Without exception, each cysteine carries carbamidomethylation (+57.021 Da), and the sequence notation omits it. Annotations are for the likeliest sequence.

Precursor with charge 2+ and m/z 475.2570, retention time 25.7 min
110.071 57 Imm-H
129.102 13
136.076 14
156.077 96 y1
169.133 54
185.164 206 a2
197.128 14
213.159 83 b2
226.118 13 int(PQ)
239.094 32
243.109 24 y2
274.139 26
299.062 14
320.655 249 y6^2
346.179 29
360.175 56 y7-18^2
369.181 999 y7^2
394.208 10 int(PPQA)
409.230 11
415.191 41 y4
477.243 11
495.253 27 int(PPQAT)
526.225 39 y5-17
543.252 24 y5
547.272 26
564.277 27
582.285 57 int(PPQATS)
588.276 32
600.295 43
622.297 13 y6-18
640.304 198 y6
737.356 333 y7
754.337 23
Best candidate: VLPPQATSH (confidence 0.99)
Chemical formula: C42H68N12O13; Monoisotopic mass: 948.5029 Da; Mass error: -3.6 ppm; Backbone bonds with an ion: 6 of 8; Species: Homo sapiens; Residues whose order the peaks leave open: V1-L2, A6-T7

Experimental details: Source organism: Homo sapiens. Ions fragmented via HCD.